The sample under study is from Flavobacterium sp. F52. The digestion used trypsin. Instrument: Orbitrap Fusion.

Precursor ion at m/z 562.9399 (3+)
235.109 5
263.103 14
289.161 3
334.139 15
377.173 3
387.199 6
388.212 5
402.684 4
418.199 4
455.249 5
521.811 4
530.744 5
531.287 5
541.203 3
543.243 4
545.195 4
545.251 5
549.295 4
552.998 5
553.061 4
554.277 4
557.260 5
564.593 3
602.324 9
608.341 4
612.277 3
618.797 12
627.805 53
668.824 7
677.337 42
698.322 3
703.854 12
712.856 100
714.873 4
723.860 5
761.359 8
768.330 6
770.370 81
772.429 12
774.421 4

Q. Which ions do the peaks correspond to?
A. y(2) +NR (289.161) | y(3) +E (418.199) | y(4) +I (531.287) | y(5) +A (602.324) | y(7) +GL (772.429) | y(8) 2+ +H (455.249) | y(11) 2+ +ESE (627.805) | y(12) 2+ +V (677.337) | y(13) 2+ +A (712.856) | y(14) 2+ +D (770.370) | b(2) +FD (263.103) | b(3) +A (334.139) | b(10) 2+ (543.243) | y(10)-H2O 2+ (554.277) | y(11)-H2O 2+ (618.797) | y(12)-NH3 2+ (668.824) | y(13)-H2O 2+ (703.854) | y(14)-H2O 2+ (761.359) | a(2) (235.109) | p-NH3 3+ (557.260)

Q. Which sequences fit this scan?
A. FDAVESEHGLAIENR 99%

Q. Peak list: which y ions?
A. y2, y3, y4, y5, y7, y8, y11, y12, y13 and y14.

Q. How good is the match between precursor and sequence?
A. By calculation the m/z is 562.9409, which means an error of -1.8 ppm.

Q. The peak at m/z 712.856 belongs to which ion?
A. The peak at m/z 712.856 belongs to y(13) 2+, i.e. the last 13 residues (AVESEHGLAIENR), charge 2+.